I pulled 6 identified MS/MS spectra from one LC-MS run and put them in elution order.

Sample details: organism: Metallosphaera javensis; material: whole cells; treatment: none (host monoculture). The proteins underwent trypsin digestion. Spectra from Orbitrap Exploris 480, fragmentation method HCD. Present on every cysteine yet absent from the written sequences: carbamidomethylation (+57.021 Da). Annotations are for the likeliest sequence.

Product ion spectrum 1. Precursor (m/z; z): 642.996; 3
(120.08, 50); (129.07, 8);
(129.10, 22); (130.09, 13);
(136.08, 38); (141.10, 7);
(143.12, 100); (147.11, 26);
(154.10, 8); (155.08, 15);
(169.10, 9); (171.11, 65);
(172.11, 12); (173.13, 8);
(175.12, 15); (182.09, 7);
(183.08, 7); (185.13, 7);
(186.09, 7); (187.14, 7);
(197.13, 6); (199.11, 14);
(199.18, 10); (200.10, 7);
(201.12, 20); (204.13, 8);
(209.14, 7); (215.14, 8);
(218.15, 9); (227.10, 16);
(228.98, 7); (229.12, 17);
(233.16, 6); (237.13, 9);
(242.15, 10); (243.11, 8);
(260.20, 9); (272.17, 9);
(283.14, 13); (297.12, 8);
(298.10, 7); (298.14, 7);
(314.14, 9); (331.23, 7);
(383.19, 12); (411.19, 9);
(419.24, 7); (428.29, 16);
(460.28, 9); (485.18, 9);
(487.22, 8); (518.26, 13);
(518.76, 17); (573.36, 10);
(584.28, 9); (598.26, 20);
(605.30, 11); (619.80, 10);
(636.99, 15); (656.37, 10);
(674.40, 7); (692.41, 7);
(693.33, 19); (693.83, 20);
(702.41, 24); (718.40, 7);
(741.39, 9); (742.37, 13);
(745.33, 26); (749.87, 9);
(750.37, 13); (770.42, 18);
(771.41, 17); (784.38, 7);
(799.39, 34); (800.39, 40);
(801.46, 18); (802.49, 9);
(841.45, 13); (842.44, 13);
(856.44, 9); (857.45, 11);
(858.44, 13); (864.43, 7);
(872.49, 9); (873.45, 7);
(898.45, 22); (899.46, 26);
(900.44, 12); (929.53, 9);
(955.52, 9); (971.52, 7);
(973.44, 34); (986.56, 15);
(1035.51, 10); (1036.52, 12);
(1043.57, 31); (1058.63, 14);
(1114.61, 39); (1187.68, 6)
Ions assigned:
- 147.11: y1 +K
- 260.20: y2 +L
- 331.23: y3 +A
- 428.29: y4 +P
- 656.37: y6 +NN
- 770.42: y7 +N
- 841.45: y8 +A
- 485.18: b4
- 598.26: b5 +I
- 745.33: b6 +F
- 973.44: b8 +ID
- 487.22: b8++
- 693.33: b12++
- 129.10: y1-H2O
- 130.09: y1-NH3
- 155.08: b2-CH4SO
- 636.99: precursor-H2O+++
- 120.08: imm. F
- 693.83: b12++ M+1
Peptide: M(+15.99)AHEIFIDLANNNPALK
P(correct): 98%
Formula: C85H135N23O26S
Monoisotopic mass: 1925.9669 Da
Intensity explained: 24%
Residues the ladder does not order: M1-E4, I7-D8
Probable second peptide in the scan: AVAGGGAVEIEIAK/2 at m/z 642.86, with b2 171.11, y2 218.15, b3 242.15, y5 573.36, y6 702.41, y9 929.53, y10 986.56, y11 1043.57, y12 1114.61

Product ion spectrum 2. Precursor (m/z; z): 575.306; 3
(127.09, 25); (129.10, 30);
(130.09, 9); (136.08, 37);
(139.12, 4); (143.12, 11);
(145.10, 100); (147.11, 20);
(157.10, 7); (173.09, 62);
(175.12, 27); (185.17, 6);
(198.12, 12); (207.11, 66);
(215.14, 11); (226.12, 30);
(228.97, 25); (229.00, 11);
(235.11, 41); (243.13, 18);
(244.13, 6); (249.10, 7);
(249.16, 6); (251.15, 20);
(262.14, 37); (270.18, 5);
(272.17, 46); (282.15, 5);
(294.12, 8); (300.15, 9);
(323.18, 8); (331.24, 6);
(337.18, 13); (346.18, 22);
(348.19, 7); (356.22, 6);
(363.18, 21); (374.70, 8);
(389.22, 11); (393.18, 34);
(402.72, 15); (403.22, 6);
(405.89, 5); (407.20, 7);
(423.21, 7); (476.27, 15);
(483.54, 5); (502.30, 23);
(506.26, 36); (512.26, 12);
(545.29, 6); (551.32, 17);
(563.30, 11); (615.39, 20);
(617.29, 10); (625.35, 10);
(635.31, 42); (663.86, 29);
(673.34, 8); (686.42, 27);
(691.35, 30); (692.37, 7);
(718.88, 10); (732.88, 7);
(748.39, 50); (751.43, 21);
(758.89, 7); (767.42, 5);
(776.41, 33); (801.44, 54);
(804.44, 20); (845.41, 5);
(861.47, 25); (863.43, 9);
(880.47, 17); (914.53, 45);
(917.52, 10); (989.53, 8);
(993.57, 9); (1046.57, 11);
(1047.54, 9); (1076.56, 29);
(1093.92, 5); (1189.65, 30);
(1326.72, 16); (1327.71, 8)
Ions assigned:
- 147.11: y1 +K
- 262.14: y2 +D
- 393.18: y3 +M
- 506.26: y4 +L
- 635.31: y5 +E
- 748.39: y6 +L
- 374.70: y6++
- 861.47: y7 +L
- 989.53: y8 +Q
- 1076.56: y9 +S
- 1189.65: y10 +L
- 1326.72: y11 +H
- 663.86: y11++
- 776.41: y13++ +PQ
- 173.09: b2 +AT
- 863.43: b8
- 129.10: y1-H2O
- 130.09: y1-NH3
- 244.13: y2-H2O
- 617.29: y5-H2O
- 718.88: y12-H2O++
- 845.41: b8-H2O
- 423.21: b8-H2O++
- 145.10: a2
- 356.22: int. LLE
- 363.18: int. PQH
- 563.30: int. PQHLS
- 691.35: int. PQHLSQ
Peptide: ATPQHLSQLLELMDK
P(correct): 99%
Formula: C75H126N20O24S
Monoisotopic mass: 1722.8975 Da
Intensity explained: 44%
Residues the ladder does not order: A1-T2, P3-Q4

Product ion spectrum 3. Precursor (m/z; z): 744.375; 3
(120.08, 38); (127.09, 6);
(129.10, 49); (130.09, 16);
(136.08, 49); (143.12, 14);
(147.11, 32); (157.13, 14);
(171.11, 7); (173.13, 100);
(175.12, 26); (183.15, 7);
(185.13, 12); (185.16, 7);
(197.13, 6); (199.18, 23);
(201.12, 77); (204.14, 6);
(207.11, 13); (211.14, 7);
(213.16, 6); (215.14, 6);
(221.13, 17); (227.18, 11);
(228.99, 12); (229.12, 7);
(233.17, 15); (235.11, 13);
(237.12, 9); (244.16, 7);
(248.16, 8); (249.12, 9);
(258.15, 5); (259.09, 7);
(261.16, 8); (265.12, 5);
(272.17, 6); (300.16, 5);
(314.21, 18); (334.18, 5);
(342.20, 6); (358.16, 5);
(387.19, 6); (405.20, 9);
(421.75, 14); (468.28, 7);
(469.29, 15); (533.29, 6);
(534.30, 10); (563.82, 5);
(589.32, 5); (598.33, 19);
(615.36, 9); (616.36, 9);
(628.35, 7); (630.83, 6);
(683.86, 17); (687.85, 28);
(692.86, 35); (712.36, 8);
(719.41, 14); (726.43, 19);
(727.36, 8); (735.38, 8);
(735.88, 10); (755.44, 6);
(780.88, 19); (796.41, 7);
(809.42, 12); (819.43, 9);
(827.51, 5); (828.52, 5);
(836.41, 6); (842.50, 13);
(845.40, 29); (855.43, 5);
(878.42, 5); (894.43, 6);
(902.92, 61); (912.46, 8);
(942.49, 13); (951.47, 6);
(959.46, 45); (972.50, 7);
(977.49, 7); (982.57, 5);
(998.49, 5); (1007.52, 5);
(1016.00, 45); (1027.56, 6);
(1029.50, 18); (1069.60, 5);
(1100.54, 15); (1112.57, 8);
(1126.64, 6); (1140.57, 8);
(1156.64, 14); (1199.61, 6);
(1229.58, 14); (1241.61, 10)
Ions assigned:
- 175.12: y1 +R
- 842.50: y7
- 421.75: y7++
- 630.83: y11++
- 687.85: y12++ +N
- 780.88: y14++ +AD
- 845.40: y15++ +E
- 902.92: y16++ +D
- 959.46: y17++ +L
- 1016.00: y18++ +L
- 201.12: b2 +TV
- 314.21: b3 +L
- 836.41: y15-H2O++
- 173.13: a2
- 342.20: int. LLD
- 358.16: int. LDE
- 469.29: int. QALR
Peptide: TVLLDEADNMTADAQQALRR
P(correct): 90%
Formula: C91H155N29O34S
Monoisotopic mass: 2230.1012 Da
Intensity explained: 36%
Residues the ladder does not order: T1-V2, A7-D8, M10-D13, A14-R19

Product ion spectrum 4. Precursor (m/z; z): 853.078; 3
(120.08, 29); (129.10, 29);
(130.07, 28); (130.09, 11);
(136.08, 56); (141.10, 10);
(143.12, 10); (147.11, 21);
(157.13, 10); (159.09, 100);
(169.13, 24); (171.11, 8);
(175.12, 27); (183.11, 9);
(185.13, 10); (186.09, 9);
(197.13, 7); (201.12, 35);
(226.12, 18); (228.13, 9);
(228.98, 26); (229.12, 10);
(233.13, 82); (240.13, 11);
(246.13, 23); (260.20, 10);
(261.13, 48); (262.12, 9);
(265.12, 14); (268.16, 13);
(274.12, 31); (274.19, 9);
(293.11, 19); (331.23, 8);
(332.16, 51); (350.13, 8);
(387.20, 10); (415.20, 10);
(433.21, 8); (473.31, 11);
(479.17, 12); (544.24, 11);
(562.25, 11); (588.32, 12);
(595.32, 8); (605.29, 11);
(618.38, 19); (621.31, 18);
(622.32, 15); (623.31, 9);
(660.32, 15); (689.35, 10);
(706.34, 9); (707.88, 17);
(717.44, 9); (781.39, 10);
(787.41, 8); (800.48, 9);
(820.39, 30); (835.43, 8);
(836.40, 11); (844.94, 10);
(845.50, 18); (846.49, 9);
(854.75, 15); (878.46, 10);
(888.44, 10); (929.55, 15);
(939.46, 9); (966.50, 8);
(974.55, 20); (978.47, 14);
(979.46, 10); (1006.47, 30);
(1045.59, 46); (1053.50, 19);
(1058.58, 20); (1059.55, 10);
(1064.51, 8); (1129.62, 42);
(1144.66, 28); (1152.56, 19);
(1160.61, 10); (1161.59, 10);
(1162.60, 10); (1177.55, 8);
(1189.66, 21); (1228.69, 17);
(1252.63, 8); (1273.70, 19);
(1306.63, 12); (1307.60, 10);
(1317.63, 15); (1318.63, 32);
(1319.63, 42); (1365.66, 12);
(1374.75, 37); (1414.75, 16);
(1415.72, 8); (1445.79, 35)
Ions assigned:
- 147.11: y1 +K
- 939.46: y7
- 1053.50: y8 +N
- 1152.56: y9 +V
- 1365.66: y11 +NV
- 605.29: b5
- 706.34: b6 +T
- 820.39: b7 +N
- 1006.47: b8 +W
- 129.10: y1-H2O
- 130.09: y1-NH3
- 978.47: a8
- 136.08: imm. Y
- 159.09: imm. W
Peptide: RADYVTNWWNVVNWDYAEKK
P(correct): 90%
Formula: C119H165N31O33
Monoisotopic mass: 2556.2186 Da
Intensity explained: 20%
Residues the ladder does not order: R1-V5, N10-V11, W14-K19

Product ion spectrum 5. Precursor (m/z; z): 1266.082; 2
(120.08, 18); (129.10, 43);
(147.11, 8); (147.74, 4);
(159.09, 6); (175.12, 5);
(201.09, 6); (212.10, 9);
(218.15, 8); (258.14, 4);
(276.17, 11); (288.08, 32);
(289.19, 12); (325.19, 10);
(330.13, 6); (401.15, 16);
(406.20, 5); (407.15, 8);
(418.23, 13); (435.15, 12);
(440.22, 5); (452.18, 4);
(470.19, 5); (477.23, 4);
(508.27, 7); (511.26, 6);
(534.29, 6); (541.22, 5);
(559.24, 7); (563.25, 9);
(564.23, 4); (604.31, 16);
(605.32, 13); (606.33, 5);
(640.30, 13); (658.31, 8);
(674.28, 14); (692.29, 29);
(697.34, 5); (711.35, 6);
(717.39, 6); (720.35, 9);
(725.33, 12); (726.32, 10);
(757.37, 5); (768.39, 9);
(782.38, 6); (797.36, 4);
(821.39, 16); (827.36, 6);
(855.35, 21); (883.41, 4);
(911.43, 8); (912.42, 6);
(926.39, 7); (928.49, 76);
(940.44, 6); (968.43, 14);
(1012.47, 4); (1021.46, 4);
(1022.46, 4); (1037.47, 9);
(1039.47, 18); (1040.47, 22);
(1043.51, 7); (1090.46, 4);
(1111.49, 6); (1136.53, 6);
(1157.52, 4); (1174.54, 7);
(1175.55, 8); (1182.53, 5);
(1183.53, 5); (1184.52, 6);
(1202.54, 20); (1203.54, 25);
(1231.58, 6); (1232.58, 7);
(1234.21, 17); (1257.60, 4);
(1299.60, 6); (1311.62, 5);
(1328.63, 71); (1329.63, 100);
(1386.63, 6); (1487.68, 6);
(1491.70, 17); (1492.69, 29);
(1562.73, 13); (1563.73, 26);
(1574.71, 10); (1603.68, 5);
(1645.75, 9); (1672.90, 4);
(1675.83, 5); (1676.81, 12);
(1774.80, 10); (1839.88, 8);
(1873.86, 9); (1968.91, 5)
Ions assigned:
- 175.12: y1 +R
- 508.27: y3 +FW
- 720.35: y5 +PD
- 821.39: y6 +T
- 1037.47: y8 +TD
- 1136.53: y9 +V
- 1299.60: y10 +Y
- 1386.63: y11 +S
- 1487.68: y12 +T
- 1574.71: y13 +S
- 1645.75: y14 +A
- 1774.80: y15 +E
- 1873.86: y16 +V
- 201.09: b2 +AE
- 330.13: b3 +E
- 559.24: b6 +ASA
- 658.31: b7 +V
- 757.37: b8 +V
- 470.19: b5-H2O
- 541.22: b6-H2O
- 120.08: imm. F
- 159.09: imm. W
Peptide: AEEASAVVEASTSYVTDTPDFWR
P(correct): 99%
Formula: C111H163N27O41
Monoisotopic mass: 2530.1500 Da
Intensity explained: 15%
Residues the ladder does not order: A1-E2, A4-A6, T16-D17, P19-D20, F21-W22

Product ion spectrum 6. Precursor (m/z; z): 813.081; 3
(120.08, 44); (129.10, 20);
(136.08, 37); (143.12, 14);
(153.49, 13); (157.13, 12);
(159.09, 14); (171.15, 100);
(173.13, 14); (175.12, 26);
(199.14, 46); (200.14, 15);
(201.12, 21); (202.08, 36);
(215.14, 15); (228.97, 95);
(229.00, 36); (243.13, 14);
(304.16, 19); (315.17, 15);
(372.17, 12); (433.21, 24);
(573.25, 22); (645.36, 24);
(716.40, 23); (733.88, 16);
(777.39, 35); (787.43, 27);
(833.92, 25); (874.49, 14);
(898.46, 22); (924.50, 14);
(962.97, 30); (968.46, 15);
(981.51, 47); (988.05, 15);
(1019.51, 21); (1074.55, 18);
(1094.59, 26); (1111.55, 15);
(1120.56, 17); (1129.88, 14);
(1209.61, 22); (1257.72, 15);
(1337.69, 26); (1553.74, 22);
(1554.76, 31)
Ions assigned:
- 175.12: y1 +R
- 304.16: y2 +E
- 433.21: y3 +E
- 645.36: y5 +LV
- 716.40: y6 +A
- 787.43: y7 +A
- 924.50: y8 +H
- 981.51: y9 +G
- 1094.59: y10 +L
- 1209.61: y11 +D
- 1337.69: y12 +Q
- 733.88: y13++ +E
- 1553.74: y14 +S
- 777.39: y14++
- 833.92: y15++ +I
- 898.46: y16++ +E
- 962.97: y17++ +E
- 1019.51: y18++ +I
- 199.14: b2 +VV
- 1111.55: y20-NH3++
- 171.15: a2
- 173.13: int. IS-CO
- 201.12: int. IS
- 202.08: int. SN
- 315.17: int. SNI
- 1554.76: y14 M+1
Peptide: VVSNIEEISEQDLGHAALVEER
P(correct): 99%
Formula: C103H169N29O39
Monoisotopic mass: 2436.2132 Da
Intensity explained: 61%
Residues the ladder does not order: S3-N4, L18-V19